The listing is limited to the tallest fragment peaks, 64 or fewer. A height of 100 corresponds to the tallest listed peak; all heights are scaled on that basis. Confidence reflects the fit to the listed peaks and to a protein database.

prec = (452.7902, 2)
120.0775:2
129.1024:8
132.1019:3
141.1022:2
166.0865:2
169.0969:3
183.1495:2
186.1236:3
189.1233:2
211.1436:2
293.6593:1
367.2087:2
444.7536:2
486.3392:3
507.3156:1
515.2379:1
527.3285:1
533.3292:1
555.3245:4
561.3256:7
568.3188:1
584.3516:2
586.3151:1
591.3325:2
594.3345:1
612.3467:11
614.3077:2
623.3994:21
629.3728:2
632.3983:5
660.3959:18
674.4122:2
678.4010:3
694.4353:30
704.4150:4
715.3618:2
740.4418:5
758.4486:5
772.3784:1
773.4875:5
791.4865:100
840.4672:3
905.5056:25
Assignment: IPAHRVVL
Conf.: 99%
Mods: none
Matched intensity: 63%
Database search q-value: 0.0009
Protein: Kelch-like protein 7 (KLHL7, Q8IXQ5)
Location: 55-62
Neutral mass: 903.566 Da
Order taken from the database: R5-V6
Assignments: 132.1019 -> y1 | 141.1022 -> internal-PA-CO | 169.0969 -> internal-PA | 183.1495 -> a2 | 211.1436 -> b2 | 486.3392 -> y4 | 561.3256 -> internal-PAHRV | 623.3994 -> y5 | 660.3959 -> internal-PAHRVV | 674.4122 -> b6 | 694.4353 -> y6 | 791.4865 -> y7

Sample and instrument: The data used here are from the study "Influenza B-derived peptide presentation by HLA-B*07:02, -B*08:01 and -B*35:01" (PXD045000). The sample was obtained from Homo sapiens. Recorded for this sample: strain: C1R.B*07:02; material: B-lymphoblastoid cells; genotype: transfected with HLA-B*07:02; treatment: uninfected; extract: HLA class I peptides immunopurified with W6/32 antibody; fraction: pool 4. There was no protease digestion in this experiment. Instrument | Q Exactive.